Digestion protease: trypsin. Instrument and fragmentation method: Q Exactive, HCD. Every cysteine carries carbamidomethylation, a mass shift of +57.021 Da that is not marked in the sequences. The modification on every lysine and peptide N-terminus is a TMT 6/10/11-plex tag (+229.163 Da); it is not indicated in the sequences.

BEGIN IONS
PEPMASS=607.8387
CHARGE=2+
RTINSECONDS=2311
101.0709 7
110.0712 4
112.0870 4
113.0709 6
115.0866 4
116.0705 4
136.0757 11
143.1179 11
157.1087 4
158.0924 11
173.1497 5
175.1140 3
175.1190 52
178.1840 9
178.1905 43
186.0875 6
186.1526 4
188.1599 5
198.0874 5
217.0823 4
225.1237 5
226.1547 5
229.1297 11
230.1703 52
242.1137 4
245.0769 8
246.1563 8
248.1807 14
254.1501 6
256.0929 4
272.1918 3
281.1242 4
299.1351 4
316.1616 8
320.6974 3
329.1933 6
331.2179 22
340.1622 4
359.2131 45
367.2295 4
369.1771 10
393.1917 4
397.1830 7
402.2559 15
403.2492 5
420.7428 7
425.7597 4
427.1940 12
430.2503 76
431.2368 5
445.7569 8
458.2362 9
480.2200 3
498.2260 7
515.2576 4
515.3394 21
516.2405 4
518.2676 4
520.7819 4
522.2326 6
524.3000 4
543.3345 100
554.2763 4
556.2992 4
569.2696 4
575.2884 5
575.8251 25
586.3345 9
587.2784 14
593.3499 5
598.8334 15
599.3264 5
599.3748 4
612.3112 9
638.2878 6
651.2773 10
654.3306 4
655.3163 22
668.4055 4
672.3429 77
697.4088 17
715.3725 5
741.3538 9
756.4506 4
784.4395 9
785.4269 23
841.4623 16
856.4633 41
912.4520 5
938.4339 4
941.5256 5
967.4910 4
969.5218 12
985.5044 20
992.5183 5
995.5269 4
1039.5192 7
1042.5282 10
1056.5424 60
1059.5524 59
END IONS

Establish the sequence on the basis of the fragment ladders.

With m/z 607.8387 and charge 2+, the precursor has a neutral mass of 1213.663 Da.

Take water plus a proton (19.018) as the start and read the y series from the C-terminus:
y1 175.1190: +156.1012 = R
y2 246.1563: +71.0373 = A
y4 431.2368: +185.0805 = tentatively A + N, or G + Q, order unknown
y5 518.2676: +87.0308 = S
y6 575.2884: +57.0208 = G
y7 672.3429: +97.0545 = P
y8 785.4269: +113.0840 = L/I
y9 856.4633: +71.0364 = A
From the last y ion up to MH+: 358.21 = E with the terminal +229.16

b series, reading in from the N-terminus, initial value a proton (1.007):
b1 359.2131: +358.2058 = E with the terminal +229.16
b2 430.2503: +71.0372 = A
b3 543.3345: +113.0842 = L/I
b5 697.4088: +154.0743 = tentatively G + P, order unknown
b6 784.4395: +87.0307 = S
b7 841.4623: +57.0228 = G
b8 969.5218: +128.0595 = Q
Going from the last b ion to the whole peptide (MH+ minus water): 227.14 = tentatively A + R, or L/I + N, or Q + V, order unknown

Assigned peptide EALPGSGQAR, theoretical mass 1213.662 Da. The mass differences alone cannot distinguish L from I.

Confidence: 99%
Labelled peaks: 543.3345 is b3, 672.3429 is y7, 430.2503 is b2, 230.1703 is tag ion, 175.1190 is y1, 359.2131 is b1, 856.4633 is y9, 785.4269 is y8, 655.3163 is y7-NH3, 331.2179 is a1, 515.3394 is a3, 697.4088 is b5, 841.4623 is b7, 402.2559 is a2, 598.8334 is precursor-H2O^2+, 969.5218 is b8, 427.1940 is internal PGSGQ, 158.0924 is y1-NH3, 229.1297 is y2-NH3, 784.4395 is b6, 246.1563 is y2, 101.0709 is Q immonium, 186.0875 is internal GQ, 599.3264 is precursor-NH3^2+, 941.5256 is a8, 575.2884 is y6, 431.2368 is y4, 518.2676 is y5, 242.1137 is internal PGS, 157.1087 is y1-H2O, 756.4506 is a6, 654.3306 is y7-H2O, 112.0870 is R-NH3 immonium, 299.1351 is internal PGSG